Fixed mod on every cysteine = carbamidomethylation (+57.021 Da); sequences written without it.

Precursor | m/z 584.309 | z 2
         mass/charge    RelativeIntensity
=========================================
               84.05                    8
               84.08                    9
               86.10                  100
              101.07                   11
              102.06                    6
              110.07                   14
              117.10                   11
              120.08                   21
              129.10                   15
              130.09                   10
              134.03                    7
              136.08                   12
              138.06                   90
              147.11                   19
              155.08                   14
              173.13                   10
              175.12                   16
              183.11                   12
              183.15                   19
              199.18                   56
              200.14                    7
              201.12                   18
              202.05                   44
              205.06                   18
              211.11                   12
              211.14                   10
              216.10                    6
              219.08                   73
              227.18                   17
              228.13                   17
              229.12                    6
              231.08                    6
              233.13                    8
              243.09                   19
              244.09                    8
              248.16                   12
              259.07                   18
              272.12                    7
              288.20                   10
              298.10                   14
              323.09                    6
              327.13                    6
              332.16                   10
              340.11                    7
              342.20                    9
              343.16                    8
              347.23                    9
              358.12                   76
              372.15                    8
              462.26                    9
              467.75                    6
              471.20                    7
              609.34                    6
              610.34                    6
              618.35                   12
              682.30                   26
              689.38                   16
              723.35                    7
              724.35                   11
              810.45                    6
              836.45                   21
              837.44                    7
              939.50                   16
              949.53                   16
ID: AM[Oxidation]IFAGVDVTK [almost certain, 99%]
Monoisotopic mass: 1166.6005 Da
Cleavages seen: 8 of 10
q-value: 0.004
Termini: one end was not made by the enzyme
Order not fixed by the main ion series: A1-M2, G6-V7
Fragment annotation: 84.08 immonium K-NH3; 86.10 immonium L/I; 120.08 immonium F; 129.10 y1-H2O; 130.09 y1-NH3; 147.11 y1; 155.08 b2-CH4SO; 219.08 b2; 228.13 internal-AGV; 248.16 y2; 272.12 internal-GVD; 332.16 b3; 343.16 internal-AGVD; 347.23 y3; 462.26 y4; 618.35 y6; 689.38 y7; 836.45 y8; 949.53 y9

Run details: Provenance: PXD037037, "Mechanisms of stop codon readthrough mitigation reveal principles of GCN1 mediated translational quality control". Species in the dataset: Caenorhabditis elegans and Homo sapiens. Proteolysis: trypsin. The instrument was Q Exactive HF, and the fragmentation method was HCD.